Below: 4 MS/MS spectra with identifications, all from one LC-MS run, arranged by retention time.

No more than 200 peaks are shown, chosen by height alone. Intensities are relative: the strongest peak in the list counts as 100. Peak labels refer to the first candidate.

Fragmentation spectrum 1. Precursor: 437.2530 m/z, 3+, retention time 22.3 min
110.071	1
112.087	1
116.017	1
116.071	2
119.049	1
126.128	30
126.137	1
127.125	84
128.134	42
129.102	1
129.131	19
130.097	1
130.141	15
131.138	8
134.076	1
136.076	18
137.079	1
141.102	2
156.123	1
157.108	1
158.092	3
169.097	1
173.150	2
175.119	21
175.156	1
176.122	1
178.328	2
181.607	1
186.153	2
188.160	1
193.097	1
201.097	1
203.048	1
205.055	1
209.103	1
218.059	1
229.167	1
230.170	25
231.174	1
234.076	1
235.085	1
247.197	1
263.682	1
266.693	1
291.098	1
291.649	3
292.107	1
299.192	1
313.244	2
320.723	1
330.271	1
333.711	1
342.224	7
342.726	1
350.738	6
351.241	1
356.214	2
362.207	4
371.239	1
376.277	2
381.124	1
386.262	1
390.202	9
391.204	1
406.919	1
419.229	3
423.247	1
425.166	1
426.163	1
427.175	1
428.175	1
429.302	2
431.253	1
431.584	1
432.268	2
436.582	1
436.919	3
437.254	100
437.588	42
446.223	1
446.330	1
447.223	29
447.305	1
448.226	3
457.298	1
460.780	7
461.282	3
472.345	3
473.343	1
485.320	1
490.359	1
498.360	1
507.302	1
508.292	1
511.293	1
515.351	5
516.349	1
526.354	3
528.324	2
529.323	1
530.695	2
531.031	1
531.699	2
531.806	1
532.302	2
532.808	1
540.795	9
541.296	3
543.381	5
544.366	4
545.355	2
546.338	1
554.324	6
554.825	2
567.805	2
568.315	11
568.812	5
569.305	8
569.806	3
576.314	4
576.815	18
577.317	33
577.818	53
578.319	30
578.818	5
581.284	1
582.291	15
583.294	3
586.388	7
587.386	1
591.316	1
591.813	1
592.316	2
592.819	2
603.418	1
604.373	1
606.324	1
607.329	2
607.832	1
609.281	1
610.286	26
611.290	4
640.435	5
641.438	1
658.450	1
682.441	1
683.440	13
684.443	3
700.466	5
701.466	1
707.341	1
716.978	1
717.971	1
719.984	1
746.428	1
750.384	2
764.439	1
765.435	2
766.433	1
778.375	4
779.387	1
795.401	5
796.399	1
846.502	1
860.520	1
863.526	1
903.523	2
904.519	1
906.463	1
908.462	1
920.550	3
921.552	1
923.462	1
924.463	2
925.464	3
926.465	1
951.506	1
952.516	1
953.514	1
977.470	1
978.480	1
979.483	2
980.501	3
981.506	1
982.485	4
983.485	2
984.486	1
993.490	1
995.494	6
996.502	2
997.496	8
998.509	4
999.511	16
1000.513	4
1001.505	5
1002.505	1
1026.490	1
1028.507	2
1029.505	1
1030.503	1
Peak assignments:
112.087,imm R-NH3
126.128,tag reporter
126.137,tag reporter
127.125,tag reporter
128.134,tag reporter
129.131,tag reporter
130.141,tag reporter
131.138,tag reporter
136.076,imm Y
137.079,imm Y isotope
157.108,y1-H2O
158.092,y1-NH3
175.119,y1
176.122,y1 isotope
230.170,intact tag
231.174,intact tag isotope
266.693,y2++
342.224,y4-NH3++
342.726,y4-NH3++ isotope
350.738,y4++
351.241,y4++ isotope
362.207,a1
390.202,b1
391.204,b1 isotope
419.229,a2
431.253,parent-H2O+++
431.584,parent-H2O+++ isotope
432.268,y5++
437.254,parent+++
437.588,parent+++ isotope
447.223,b2
448.226,b2 isotope
460.780,y6++
461.282,y6++ isotope
515.351,y2-NH3
516.349,y2-NH3 isotope
526.354,internal-PAK(tmt)
568.315,b6++
568.812,b6++ isotope
582.291,a3
583.294,a3 isotope
586.388,y3-NH3
587.386,y3-NH3 isotope
603.418,y3
610.286,b3
611.290,b3 isotope
683.440,y4-NH3
684.443,y4-NH3 isotope
700.466,y4
701.466,y4 isotope
707.341,b4
750.384,a5
778.375,b5
846.502,y5-NH3
863.526,y5
903.523,y6-NH3
904.519,y6-NH3 isotope
920.550,y6
921.552,y6 isotope
Proposed peptides:
  (tmt)-C(cam)GYPAK(tmt)R - 0.99
Formula: C52[13C]8H98N14[15N]2O14S
Matched intensity: 61%
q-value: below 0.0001
Species: Homo sapiens
Neutral mass: 1308.737 Da
Order not shown by the fragments: none

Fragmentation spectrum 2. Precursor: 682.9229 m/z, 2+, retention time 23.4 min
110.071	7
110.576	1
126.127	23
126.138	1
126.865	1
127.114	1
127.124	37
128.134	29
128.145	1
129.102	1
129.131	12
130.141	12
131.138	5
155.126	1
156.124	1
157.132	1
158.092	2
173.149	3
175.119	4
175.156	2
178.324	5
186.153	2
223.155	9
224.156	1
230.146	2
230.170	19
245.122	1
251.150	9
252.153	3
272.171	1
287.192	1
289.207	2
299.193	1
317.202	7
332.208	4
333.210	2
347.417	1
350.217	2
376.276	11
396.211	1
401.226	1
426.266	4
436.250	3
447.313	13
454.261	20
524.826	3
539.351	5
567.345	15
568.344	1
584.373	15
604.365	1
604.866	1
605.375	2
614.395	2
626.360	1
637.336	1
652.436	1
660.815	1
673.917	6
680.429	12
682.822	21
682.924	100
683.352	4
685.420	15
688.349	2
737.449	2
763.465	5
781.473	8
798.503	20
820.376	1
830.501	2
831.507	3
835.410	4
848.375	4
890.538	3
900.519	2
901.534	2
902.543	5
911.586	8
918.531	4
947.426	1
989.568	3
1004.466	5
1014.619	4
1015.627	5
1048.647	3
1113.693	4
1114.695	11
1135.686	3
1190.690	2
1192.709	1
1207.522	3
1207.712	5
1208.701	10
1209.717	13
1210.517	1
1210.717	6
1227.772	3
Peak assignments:
110.071,imm H
126.127,tag reporter
127.124,tag reporter
128.134,tag reporter
129.131,tag reporter
130.141,tag reporter
131.138,tag reporter
223.155,internal-HI-CO
224.156,internal-HI-CO isotope
230.170,intact tag
251.150,internal-HI
252.153,internal-HI isotope
289.207,a1
317.202,b1
376.276,y1
426.266,a2
436.250,b2-H2O
447.313,y2
454.261,b2
524.826,y7++
539.351,a3
567.345,b3
568.344,b3 isotope
584.373,y3
652.436,a4
673.917,parent-H2O++
680.429,b4
682.924,parent++
685.420,y4
763.465,b5-H2O
781.473,b5
798.503,y5
890.538,a6
900.519,b6-H2O
911.586,y6
918.531,b6
989.568,b7
1048.647,y7
Proposed peptides:
  (tmt)-SHILTHAK(tmt) - 0.99
Formula: C56[13C]8H107N15[15N]2O15
Matched intensity: 72%
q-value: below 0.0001
Species: Homo sapiens
Neutral mass: 1363.831 Da
Order not shown by the fragments: none

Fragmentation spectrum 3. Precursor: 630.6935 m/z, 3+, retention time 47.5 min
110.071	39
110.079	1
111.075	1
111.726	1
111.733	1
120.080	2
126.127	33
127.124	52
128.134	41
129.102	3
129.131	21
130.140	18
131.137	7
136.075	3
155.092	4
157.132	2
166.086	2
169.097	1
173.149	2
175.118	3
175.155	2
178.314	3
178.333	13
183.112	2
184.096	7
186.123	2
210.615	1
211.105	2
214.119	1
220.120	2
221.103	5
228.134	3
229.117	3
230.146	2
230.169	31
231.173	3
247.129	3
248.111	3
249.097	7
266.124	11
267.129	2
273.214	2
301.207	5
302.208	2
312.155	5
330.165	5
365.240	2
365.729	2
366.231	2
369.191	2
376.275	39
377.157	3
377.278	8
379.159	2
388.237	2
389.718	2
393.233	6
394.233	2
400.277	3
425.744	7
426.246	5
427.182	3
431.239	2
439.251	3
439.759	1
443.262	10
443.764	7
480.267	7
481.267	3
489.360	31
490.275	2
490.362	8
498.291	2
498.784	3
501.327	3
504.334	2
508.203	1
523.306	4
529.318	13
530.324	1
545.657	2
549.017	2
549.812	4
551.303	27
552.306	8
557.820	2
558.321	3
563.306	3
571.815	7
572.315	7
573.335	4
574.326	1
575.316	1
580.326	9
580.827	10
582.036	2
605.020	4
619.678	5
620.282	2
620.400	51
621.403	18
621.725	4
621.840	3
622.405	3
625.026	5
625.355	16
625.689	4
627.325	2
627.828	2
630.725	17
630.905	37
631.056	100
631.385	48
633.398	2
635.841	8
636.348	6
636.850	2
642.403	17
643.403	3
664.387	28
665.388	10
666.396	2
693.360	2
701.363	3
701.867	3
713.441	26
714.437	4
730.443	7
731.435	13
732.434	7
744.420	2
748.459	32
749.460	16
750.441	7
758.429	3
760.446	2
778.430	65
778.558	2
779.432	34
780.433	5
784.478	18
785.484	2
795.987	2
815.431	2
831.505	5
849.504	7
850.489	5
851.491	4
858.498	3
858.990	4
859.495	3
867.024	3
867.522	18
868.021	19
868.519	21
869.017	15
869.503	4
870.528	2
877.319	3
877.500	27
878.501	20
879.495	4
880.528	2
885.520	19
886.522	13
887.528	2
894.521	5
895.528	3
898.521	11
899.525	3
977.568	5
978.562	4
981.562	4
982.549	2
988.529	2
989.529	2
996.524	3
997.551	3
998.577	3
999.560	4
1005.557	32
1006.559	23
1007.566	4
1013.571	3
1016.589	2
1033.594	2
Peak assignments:
110.071,imm H
111.075,imm H isotope
126.127,tag reporter
127.124,tag reporter
128.134,tag reporter
129.131,tag reporter
130.140,tag reporter
131.137,tag reporter
136.075,imm Y
186.123,internal-NV-CO
214.119,internal-NV
228.134,internal-LN
230.169,intact tag
231.173,intact tag isotope
266.124,internal-QH
267.129,internal-QH isotope
365.240,a1
376.275,y1
377.278,y1 isotope
393.233,b1
394.233,b1 isotope
443.262,y5++
443.764,y5++ isotope
480.267,b2
481.267,b2 isotope
489.360,y2
490.362,y2 isotope
523.306,a3
551.303,b3
552.306,b3 isotope
571.815,b8++
572.315,b8++ isotope
620.400,y3
621.403,y3 isotope
622.405,y3 2nd isotope
627.325,b9-NH3++
627.828,b9-NH3++ isotope
635.841,b9++
636.348,b9++ isotope
636.850,b9++ 2nd isotope
664.387,b4
665.388,b4 isotope
666.396,b4 2nd isotope
701.363,b10++
701.867,b10++ isotope
730.443,y4-H2O
731.435,y4-NH3
732.434,y4-NH3 isotope
748.459,y4
749.460,y4 isotope
778.430,b5
779.432,b5 isotope
780.433,b5 2nd isotope
849.504,a6
877.500,b6
878.501,b6 isotope
885.520,y5
886.522,y5 isotope
887.528,y5 2nd isotope
977.568,a7
988.529,b7-NH3
989.529,b7-NH3 isotope
1005.557,b7
1006.559,b7 isotope
1007.566,b7 2nd isotope
1013.571,y6
Proposed peptides:
  (tmt)-YSALNVQHQMLK(tmt) - 0.99
Formula: C79[13C]8H142N20[15N]2O22S
Matched intensity: 57%
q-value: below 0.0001
Species: Homo sapiens
Neutral mass: 1889.059 Da
Order not shown by the fragments: none

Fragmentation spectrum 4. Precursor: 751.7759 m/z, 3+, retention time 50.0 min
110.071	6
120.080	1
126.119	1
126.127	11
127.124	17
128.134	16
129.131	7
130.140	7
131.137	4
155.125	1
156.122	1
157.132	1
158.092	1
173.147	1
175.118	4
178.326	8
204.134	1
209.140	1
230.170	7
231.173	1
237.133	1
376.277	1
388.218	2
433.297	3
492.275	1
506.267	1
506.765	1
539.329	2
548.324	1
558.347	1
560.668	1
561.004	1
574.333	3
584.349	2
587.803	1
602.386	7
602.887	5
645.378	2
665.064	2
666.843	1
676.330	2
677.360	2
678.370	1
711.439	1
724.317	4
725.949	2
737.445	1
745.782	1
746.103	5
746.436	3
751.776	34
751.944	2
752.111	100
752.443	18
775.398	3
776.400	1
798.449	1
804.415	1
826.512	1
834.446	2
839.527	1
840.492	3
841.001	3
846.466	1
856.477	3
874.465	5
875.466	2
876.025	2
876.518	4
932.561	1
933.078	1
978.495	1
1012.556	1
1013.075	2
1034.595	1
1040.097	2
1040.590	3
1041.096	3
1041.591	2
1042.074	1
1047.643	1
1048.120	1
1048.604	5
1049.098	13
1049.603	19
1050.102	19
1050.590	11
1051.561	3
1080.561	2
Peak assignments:
120.080,imm F
126.119,tag reporter
126.127,tag reporter
127.124,tag reporter
128.134,tag reporter
129.131,tag reporter
130.140,tag reporter
131.137,tag reporter
158.092,y1-NH3
175.118,y1
230.170,intact tag
231.173,intact tag isotope
574.333,y5
602.386,b5++
602.887,b5++ isotope
745.782,parent-H2O+++
746.103,parent-NH3+++
746.436,parent-NH3+++ isotope
751.776,parent+++
804.415,y7
840.492,b9++
841.001,b9++ isotope
876.025,b10++
932.561,b11++
1040.097,b13++
1040.590,b13++ isotope
1041.096,b13++ 2nd isotope
1041.591,b13++ 3rd isotope
Proposed peptides:
  (tmt)-K(tmt)SGK(tmt)DFVTEALQSR - 0.90
Formula: C91[13C]12H172N23[15N]3O29
Matched intensity: 35%
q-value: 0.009
Species: Homo sapiens
Neutral mass: 2252.306 Da
Order not shown by the fragments: K1-D5, F6-V7, T8-E9, Q12-S13

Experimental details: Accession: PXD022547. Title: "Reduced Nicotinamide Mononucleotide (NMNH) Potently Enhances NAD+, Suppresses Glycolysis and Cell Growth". The sample was sourced from Homo sapiens. Sample details: material: cultured cells. The protease used was trypsin. Peptides were fragmented with HCD and the spectra were recorded on Orbitrap Fusion Lumos.